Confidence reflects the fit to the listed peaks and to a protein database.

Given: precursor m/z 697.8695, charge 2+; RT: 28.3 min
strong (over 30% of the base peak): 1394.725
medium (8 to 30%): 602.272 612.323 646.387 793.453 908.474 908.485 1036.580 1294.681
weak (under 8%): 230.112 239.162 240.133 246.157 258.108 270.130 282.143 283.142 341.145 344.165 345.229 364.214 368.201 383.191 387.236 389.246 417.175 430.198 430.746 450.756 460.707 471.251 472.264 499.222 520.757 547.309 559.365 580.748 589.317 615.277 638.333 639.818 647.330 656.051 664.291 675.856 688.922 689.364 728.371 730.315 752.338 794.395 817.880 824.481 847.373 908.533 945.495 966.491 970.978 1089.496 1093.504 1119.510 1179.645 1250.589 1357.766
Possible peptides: {"TAGEKDFSTLVAR": "secure"}
Formula: C60H99N17O21
Precursor mass error: +3.1 ppm
Cleavages seen: 8 of 12
Observed mass: 1393.724 Da
Assignments: 230.112 [b3], 246.157 [y2], 258.108 [internal AGE], 341.145 [b4-H2O], 345.229 [y3], 460.707 [b9-NH3++], 559.365 [y5], 602.272 [b6], 638.333 [y12-H2O++], 646.387 [y6], 689.364 [p-NH3++], 793.453 [y7], 908.485 [y8], 1036.580 [y9], 1394.725 [p]

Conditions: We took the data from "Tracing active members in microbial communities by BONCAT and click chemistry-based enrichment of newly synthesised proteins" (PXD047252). The study covers Saccharomyces cerevisiae and Escherichia coli str. K-12 substr. W3110. Sample conditions: extract: newly synthesised protein eluate (amino acid-blocked streptavidin beads). Digestion of the proteins employed trypsin. The mass spectrometer was Bruker Daltonics timsTOF series.